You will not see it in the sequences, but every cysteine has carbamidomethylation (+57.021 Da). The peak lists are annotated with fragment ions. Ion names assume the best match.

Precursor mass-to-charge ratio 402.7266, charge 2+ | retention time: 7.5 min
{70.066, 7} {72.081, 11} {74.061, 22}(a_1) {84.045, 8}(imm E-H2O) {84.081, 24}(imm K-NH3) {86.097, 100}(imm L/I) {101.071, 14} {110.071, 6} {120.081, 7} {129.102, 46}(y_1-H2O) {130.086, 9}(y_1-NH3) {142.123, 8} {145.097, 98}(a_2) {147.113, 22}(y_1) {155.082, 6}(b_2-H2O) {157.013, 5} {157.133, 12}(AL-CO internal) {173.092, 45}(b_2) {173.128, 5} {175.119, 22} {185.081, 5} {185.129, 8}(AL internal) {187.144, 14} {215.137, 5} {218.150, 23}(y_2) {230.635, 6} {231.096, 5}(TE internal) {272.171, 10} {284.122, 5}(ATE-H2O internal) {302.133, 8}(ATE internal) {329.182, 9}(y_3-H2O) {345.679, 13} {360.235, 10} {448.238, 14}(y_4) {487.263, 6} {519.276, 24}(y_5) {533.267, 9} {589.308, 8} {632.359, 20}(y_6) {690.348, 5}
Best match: TALATEAK [almost certain]
Chemical formula: C34H61N9O13 | Error: -0.3 ppm | Intensity explained: 74% | Backbone bonds with an ion: 5 of 7 | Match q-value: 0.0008 | Organism: Aspergillus brasiliensis | Residues the ladder does not order: T1-A2, T5-E6

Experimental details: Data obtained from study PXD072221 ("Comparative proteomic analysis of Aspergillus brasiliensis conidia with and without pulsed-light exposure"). Sample origin: Aspergillus brasiliensis CBS 101740. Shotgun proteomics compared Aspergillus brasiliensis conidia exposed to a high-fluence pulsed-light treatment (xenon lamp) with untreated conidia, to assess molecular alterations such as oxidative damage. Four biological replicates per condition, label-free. Sample details: strain: CBS 101740; material: conidia; treatment: pulsed light; dose: 1.24 J/cm2. For digestion, trypsin was used. The mass spectrometer used for acquisition was Q Exactive HF.